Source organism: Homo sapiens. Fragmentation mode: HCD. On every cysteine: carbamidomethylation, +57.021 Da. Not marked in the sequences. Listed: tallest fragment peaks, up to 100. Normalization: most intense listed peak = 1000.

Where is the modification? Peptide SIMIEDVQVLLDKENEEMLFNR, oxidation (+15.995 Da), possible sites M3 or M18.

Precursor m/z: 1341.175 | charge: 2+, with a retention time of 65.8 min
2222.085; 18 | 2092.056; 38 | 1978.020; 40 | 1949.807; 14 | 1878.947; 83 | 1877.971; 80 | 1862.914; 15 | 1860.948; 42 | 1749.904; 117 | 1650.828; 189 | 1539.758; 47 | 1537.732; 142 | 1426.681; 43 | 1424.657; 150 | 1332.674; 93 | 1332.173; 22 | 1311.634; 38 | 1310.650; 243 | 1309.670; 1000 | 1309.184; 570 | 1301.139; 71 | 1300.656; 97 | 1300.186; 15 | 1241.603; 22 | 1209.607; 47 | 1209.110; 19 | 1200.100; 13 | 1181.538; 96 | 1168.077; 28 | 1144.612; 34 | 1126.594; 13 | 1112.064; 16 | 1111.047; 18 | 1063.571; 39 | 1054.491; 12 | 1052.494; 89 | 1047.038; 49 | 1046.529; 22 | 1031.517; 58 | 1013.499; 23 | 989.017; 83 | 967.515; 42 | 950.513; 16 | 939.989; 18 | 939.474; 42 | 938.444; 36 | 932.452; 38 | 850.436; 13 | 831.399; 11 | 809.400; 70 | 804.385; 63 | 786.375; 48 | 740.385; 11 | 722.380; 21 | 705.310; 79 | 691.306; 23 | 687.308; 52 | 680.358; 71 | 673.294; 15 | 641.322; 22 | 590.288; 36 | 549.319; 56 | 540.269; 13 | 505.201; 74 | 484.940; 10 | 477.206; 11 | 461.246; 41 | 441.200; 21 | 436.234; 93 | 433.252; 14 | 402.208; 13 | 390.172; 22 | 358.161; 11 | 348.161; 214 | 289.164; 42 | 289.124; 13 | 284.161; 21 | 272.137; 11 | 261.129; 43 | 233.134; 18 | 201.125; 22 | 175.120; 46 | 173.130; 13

ion(s): b3 at 348.161, y11 at 1424.657 and y13 at 1650.828 | fits: M3 | does not fit: M18. Assigned site M3: SIM[Oxidation]IEDVQVLLDKENEEMLFNR.

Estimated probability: 0.99
Peak identities: 173.130 [a2]; 175.120 [y1]; 201.125 [b2]; 233.134 [internal-IM[Oxidation]-CO]; 261.129 [internal-IM[Oxidation]]; 272.137 [y2-NH3]; 284.161 [b3-CH4SO]; 289.164 [y2]; 348.161 [b3]; 358.161 [internal-IED]; 390.172 [internal-M[Oxidation]IE]; 433.252 [a4]; 436.234 [y3]; 461.246 [b4]; 505.201 [internal-M[Oxidation]IED]; 549.319 [y4]; 590.288 [b5]; 641.322 [b6-CH4SO]; 680.358 [y5]; 687.308 [b6-H2O]; 705.310 [b6]; 740.385 [b7-CH4SO]; 786.375 [b7-H2O]; 804.385 [b7]; 809.400 [y6]; 932.452 [b8]; 938.444 [y7]; 939.474 [y15 2+]; 967.515 [b9-CH4SO]; 989.017 [y16 2+]; 1013.499 [b9-H2O]; 1031.517 [b9]; 1046.529 [y17 2+]; 1047.038 [y17 2+ 13C]; 1052.494 [y8]; 1111.047 [y18 2+]; 1126.594 [b10-H2O]; 1144.612 [b10]; 1181.538 [y9]; 1332.173 [p-H2O 2+]; 1332.674 [p-NH3 2+]; 1424.657 [y11]; 1537.732 [y12]; 1650.828 [y13]; 1749.904 [y14]; 1860.948 [y15-NH3]; 1877.971 [y15]; 2092.056 [y17]